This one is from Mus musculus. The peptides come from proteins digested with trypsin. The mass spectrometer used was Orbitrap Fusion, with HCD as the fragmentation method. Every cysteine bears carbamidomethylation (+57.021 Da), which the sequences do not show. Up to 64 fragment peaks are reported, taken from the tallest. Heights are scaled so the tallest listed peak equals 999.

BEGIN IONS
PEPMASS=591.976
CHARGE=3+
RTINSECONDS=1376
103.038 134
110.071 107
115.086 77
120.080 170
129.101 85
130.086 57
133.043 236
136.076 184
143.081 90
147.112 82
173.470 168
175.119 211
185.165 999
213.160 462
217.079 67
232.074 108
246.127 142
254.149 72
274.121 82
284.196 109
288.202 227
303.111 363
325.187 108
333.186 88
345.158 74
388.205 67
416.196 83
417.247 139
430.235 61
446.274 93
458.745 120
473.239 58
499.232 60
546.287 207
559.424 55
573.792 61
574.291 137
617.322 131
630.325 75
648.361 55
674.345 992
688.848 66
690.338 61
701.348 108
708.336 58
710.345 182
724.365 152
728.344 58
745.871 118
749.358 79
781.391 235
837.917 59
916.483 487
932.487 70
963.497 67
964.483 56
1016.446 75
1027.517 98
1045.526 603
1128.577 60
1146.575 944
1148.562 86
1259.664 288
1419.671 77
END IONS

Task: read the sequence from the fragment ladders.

Given a precursor m/z of 591.976 and a charge of 3+, the neutral mass equals 1772.906 Da.

Start at 19.018 (water plus a proton) and follow the y series from the C-terminus:
y1 175.119: +156.101 = R
y2 288.202: +113.083 = L/I
y3 417.247: +129.045 = E
y4 546.287: +129.040 = E
y5 617.322: +71.035 = A
y6 674.345: +57.023 = G
y 916.483: +242.138 = possibly E + L/I, or K + N (order not shown)
y 1045.526: +129.043 = E
y 1146.575: +101.049 = T
y 1259.664: +113.089 = L/I
Taking the last y ion from MH+ leaves 514.25 = a gap, not read here

The b series goes from the N-terminus, and its starting value is a proton (1.007):
b2 213.160: +212.153 = possibly L/I + V (order not shown)
b3 284.196: +71.036 = A

The complement of y 1259.664 lies 231.06 from b 284.196: possibly A + C(+57.02) (order not shown)

These steps get as far as <212.153>A<231.06>LTE<242.138>GAEELR, leaving the gaps open. L stands for leucine or isoleucine, which have the same mass.

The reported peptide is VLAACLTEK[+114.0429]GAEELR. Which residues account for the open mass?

212.153: VL, 212.152 by calculation
231.06: AC[+57.0215], 231.068 by calculation
242.138: K[+114.0429], 242.138 by calculation
Calculated mass 1772.909 Da; observed 1772.906 Da.

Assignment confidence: 0.99
Peaks accounted for: 115.086 int(AA-CO); 133.043 immonium C(cam); 143.081 int(AA); 175.119 y1; 185.165 a2; 213.160 b2; 232.074 int(AC); 246.127 int(CL-CO); 274.121 int(CL); 284.196 b3; 288.202 y2; 303.111 int(AAC); 345.158 int(ACL); 416.196 int(LAAC); 417.247 y3; 458.745 y7²⁺; 546.287 y4; 573.792 y9²⁺; 617.322 y5; 630.325 y10²⁺; 674.345 y6; 701.348 y11-H2O²⁺; 710.345 y11²⁺; 745.871 y12²⁺; 781.391 y13²⁺; 837.917 y14²⁺; 916.483 y7; 1027.517 y8-H2O; 1045.526 y8; 1128.577 y9-H2O; 1146.575 y9; 1259.664 y10; 1419.671 y11